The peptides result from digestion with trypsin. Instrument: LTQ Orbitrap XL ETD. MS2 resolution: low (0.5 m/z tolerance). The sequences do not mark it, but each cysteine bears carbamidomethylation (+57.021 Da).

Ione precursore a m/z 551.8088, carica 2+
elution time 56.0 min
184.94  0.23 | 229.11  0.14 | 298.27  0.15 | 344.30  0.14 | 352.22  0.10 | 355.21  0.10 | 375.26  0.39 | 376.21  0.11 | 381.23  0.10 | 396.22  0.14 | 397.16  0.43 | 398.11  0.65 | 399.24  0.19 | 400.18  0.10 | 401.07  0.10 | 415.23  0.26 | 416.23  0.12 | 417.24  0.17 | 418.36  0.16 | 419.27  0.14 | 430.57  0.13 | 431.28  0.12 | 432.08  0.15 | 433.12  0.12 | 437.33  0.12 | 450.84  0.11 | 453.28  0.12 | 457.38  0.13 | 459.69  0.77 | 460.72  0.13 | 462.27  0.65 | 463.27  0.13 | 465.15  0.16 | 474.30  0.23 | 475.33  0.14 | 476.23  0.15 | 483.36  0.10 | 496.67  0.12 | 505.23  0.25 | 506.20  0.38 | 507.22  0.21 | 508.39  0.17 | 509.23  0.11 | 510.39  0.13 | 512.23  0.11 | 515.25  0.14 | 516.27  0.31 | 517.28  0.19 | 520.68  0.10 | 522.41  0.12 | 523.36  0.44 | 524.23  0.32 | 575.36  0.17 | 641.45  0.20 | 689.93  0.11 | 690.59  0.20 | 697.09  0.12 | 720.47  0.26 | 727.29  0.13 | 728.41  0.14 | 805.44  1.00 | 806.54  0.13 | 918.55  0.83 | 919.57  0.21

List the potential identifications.
ALIDDLSSLR (99%)

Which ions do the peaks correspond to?
805.44 y7, 918.55 y8, 459.69 y8²⁺, 462.27 y4, 375.26 y3, 516.27 y9²⁺, 919.57 y8+i, 641.45 b6, 575.36 y5, 298.27 b3, 728.41 b7, 806.54 y7+i, 463.27 y4+i, 376.21 y3+i

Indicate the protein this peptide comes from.
BRCT domain-containing protein (TCDM_08492, V5BGQ7), residues 330 to 339.